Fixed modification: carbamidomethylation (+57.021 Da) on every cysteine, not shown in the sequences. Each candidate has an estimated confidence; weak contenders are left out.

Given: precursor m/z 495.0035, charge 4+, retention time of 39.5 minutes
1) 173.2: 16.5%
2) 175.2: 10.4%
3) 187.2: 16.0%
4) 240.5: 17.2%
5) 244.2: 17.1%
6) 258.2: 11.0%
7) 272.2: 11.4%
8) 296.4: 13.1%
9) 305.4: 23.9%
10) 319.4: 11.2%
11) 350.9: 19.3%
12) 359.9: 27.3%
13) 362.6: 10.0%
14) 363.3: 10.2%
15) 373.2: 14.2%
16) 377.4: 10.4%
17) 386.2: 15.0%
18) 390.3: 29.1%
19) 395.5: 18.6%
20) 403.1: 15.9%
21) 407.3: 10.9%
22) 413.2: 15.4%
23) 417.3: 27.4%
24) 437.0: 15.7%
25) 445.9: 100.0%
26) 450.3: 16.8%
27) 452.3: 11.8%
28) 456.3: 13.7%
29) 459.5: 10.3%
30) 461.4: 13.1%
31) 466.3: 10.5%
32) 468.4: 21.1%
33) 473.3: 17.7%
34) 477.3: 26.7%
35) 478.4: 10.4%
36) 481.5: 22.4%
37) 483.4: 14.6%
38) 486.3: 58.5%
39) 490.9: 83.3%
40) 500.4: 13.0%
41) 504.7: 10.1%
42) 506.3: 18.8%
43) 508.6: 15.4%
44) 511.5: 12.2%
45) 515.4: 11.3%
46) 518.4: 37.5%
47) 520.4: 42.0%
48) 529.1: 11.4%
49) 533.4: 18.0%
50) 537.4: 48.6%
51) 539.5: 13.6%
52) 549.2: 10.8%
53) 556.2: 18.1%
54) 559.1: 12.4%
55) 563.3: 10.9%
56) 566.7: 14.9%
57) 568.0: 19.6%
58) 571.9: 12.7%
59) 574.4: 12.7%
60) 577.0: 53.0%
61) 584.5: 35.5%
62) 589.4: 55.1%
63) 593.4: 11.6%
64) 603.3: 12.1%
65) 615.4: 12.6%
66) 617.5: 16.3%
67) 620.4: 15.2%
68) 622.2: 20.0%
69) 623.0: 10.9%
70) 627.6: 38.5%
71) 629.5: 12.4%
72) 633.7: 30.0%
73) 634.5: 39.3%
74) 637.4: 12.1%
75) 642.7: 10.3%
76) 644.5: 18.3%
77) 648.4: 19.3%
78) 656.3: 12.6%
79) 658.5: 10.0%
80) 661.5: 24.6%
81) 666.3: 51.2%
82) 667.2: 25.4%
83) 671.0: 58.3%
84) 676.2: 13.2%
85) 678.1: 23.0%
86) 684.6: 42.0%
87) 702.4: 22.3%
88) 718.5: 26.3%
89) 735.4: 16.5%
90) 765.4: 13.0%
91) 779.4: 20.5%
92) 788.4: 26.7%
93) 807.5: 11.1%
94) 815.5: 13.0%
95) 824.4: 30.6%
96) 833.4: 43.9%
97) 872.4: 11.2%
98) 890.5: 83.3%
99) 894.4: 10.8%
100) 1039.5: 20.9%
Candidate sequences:
1. HKELESTLSQYQKEEK - high, 99%
PTMs: none
Elemental formula: C85H137N23O31
Error: -0.1 ppm
Intensity explained: 15%
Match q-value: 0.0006
Species: Pogona vitticeps
Neutral mass: 1975.985 Da
Residues the ladder does not order: H1-L4, S9-Q10, K13-K16
Fragment assignments: y4+ (533.4), y5+ (661.5), y6+ (824.4), y8+ (1039.5), y8++ (520.4), y9++ (577.0), y10++ (627.6), y11++ (671.0), y12++ (735.4), b5+ (637.4), b5++ (319.4), b7-H2O+ or y6-NH3+ (807.5)

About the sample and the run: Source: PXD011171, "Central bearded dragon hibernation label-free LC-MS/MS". Derived from Pogona vitticeps. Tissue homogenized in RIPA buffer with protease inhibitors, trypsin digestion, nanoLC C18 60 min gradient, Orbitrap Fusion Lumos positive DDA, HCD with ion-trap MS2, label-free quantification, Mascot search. The digesting enzyme was trypsin. Tandem mass spectra were obtained on Orbitrap Fusion Lumos. Fragment tolerance: 0.5 m/z.